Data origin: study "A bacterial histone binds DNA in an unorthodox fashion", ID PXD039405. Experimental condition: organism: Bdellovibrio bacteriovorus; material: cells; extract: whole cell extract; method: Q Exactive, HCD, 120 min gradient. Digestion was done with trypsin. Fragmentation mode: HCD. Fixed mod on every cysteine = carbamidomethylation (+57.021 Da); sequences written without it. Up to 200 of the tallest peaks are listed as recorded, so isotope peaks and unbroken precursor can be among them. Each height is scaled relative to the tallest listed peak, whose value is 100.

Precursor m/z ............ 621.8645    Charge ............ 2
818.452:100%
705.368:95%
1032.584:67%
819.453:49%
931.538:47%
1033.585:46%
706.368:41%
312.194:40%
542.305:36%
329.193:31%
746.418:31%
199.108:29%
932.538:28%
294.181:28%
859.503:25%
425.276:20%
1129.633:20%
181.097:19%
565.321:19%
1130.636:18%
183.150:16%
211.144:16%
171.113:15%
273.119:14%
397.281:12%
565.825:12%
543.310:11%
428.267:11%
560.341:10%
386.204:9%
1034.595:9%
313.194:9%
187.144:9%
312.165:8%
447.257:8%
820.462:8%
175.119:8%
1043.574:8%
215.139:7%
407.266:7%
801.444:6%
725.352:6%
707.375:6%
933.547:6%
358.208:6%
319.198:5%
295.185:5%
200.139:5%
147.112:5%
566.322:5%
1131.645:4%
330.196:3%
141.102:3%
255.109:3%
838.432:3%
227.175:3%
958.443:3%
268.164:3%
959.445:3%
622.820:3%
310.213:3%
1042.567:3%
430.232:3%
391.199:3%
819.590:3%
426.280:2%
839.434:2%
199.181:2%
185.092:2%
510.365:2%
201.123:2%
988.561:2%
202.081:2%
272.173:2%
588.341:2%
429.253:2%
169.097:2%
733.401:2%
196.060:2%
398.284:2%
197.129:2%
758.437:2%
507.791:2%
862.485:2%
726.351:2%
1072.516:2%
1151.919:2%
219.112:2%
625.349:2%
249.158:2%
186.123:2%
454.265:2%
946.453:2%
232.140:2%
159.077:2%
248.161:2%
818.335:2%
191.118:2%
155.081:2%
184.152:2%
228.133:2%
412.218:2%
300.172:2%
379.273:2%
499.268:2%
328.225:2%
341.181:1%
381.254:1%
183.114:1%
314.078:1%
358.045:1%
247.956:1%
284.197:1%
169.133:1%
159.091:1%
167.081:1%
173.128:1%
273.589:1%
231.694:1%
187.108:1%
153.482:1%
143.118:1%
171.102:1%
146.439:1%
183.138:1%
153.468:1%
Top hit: IPTILYNVPGR 0.95
Elemental formula: C58H95N15O15
Calculated monoisotopic mass: 1241.7132 Da
Precursor mass error: +1.0 ppm
Matched intensity: 78%
Bonds covered: 9 of 10
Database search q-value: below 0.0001
Protein match: 4-hydroxy-tetrahydrodipicolinate synthase (dapA, Q6MRM9)
Observed mass: 1241.714 Da
Fragment assignments: {"818.45": "y(7)", "705.37": "y(6)", "1032.58": "y(9)", "819.45": "y(7)+i", "931.54": "y(8)", "1033.59": "y(9)+i", "706.37": "y(6)+i", "312.19": "b(3)", "542.31": "y(5)", "329.19": "y(3)", "199.11": "int. PT", "932.54": "y(8)+i", "294.18": "b(3)-H2O", "425.28": "b(4)", "1129.63": "y(10)", "181.10": "int. PT-H2O", "565.32": "y(10)^2", "1130.64": "y(10)+i", "183.15": "a(2)", "211.14": "b(2)", "171.11": "int. PT-CO", "397.28": "a(4)", "565.83": "y(10)^2+i", "543.31": "y(5)+i", "1034.60": "y(9)+2i", "187.14": "int. TI-CO", "312.17": "y(3)-NH3", "820.46": "y(7)+2i", "175.12": "y(1)", "215.14": "int. TI", "407.27": "b(4)-H2O", "707.38": "y(6)+2i", "933.55": "y(8)+2i", "295.19": "b(3)-H2O+i", "566.32": "y(10)^2+2i", "1131.65": "y(10)+2i", "330.20": "y(3)+i", "227.18": "int. IL", "310.21": "int. TIL-H2O", "391.20": "int. LYN", "426.28": "b(4)+i", "199.18": "int. IL-CO", "588.34": "int. PTILY", "398.28": "a(4)+i", "197.13": "int. VP", "507.79": "y(9)-H2O^2", "232.14": "y(2)", "155.08": "int. PG", "184.15": "a(2)+i", "328.23": "int. TIL", "284.20": "a(3)", "169.13": "int. VP-CO"}
Further peaks fit a co-eluting peptide: ASNLIWLQATK, charge 2, m/z 622.85; its peaks: y(1) 147.11, b(2) 159.08, y(2) 248.16, b(3) 273.12, y(3) 319.20, b(4) 386.20, y(4) 447.26, y(5) 560.34, y(6) 746.42, y(7) 859.50